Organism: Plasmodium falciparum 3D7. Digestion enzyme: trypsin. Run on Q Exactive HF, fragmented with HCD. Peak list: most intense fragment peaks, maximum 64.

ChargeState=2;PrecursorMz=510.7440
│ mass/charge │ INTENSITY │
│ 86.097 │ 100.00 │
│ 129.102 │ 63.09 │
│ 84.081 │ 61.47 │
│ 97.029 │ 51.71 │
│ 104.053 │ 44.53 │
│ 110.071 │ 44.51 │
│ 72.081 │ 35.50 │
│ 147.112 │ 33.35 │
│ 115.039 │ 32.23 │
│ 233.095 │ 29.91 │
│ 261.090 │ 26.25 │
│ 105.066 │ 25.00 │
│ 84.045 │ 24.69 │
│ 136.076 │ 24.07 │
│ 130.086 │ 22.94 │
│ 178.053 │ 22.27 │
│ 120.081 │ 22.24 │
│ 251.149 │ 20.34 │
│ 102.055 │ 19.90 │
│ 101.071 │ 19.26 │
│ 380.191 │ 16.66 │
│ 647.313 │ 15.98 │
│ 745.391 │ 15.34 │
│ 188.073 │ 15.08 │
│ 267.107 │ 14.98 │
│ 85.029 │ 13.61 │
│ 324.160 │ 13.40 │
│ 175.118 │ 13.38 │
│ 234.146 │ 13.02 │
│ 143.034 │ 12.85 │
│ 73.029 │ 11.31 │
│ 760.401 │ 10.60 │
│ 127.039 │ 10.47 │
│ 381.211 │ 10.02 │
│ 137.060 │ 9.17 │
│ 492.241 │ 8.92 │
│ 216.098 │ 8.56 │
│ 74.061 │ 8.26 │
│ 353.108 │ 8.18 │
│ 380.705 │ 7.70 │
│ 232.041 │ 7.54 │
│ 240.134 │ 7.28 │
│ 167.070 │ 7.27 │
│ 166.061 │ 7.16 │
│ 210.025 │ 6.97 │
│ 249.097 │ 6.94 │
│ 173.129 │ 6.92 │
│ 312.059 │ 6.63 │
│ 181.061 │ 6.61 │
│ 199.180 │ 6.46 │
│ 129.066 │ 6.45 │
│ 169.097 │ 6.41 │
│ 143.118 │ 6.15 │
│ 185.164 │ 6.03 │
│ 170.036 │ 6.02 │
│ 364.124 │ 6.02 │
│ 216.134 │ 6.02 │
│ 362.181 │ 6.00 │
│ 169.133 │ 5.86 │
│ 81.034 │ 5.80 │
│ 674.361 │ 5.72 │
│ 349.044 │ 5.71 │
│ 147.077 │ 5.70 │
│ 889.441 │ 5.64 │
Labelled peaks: Imm-E-H2O 84.05 | Imm-K-NH3 84.08 | Imm-L/I 86.10 | Imm-E 102.06 | Imm-M 104.05 | Imm-H 110.07 | Imm-F 120.08 | y1-H2O 129.10 | y1-NH3 130.09 | y1 147.11 | y2-H2O 216.13 | a2 233.10 | y2 234.15 | b2 261.09 | y5^2 324.16 | int. EIH-H2O 362.18 | int. EIH 380.19 | y6^2 380.71 | y3 381.21 | y4-H2O 492.24 | y5 647.31 | y6 760.40 | y7 889.44
Candidate peptides:
1) MEIHEFSK [secure, 99%]
Modifications: none
Molecular formula: C45H69N11O14S
Theoretical neutral mass: 1019.4746 Da
Share of listed intensity explained: 54%
From protein: Haloacid dehalogenase-like hydrolase (PF3D7_1033400, Q8IJ74)
Organism: Plasmodium falciparum
Measured neutral mass: 1019.473 Da
Stretches of unproven order: H4-E5